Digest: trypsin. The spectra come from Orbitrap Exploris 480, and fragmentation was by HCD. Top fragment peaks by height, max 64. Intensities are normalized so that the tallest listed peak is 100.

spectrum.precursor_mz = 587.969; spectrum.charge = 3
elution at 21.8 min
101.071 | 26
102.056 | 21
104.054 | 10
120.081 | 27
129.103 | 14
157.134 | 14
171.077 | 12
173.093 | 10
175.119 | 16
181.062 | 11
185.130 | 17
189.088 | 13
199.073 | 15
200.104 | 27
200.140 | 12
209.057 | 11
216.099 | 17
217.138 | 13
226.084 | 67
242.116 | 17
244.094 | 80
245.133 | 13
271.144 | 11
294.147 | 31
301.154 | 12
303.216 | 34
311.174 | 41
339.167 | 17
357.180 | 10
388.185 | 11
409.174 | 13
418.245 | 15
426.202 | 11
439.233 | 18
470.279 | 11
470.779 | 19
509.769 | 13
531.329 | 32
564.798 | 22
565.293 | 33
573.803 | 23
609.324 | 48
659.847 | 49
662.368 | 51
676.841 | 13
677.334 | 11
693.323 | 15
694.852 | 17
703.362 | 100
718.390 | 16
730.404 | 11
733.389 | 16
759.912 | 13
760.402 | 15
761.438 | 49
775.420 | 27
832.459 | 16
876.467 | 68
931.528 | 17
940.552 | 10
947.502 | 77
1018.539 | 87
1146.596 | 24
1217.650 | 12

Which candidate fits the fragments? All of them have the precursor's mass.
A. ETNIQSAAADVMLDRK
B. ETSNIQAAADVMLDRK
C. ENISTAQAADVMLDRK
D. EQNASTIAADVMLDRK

Answer: C
The counts of b and y ions that match are 9 for A, 11 for B, 18 for C and 9 for D.

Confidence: 0.99
Peak identities: {"y13(2+)": 703.362, "y9": 1018.539, "b2": 244.094, "y8": 947.502, "y7": 876.467, "b2-18": 226.084, "y5": 662.368, "y12(2+)": 659.847, "y6": 761.438, "y11(2+)": 609.324, "y2": 303.216, "y10-17(2+)": 565.293, "y4": 531.329, "int AQ": 200.104, "immonium Q": 101.071, "y10": 1146.596, "y10(2+)": 573.803, "y10-18(2+)": 564.798, "a1": 102.056, "y13-17(2+)": 694.852, "a2": 216.099, "b3-18": 339.167, "y3": 418.245, "y1-18": 129.103, "y14(2+)": 759.912, "int ML": 245.133, "y9(2+)": 509.769, "int ST": 189.088, "int ML-28": 217.138, "int ST-18": 171.077, "y11": 1217.650, "int TAQ": 301.154, "int AQA": 271.144, "int STAQ": 388.185, "b4-18": 426.202, "int TA": 173.093, "b3": 357.180, "immonium M": 104.054}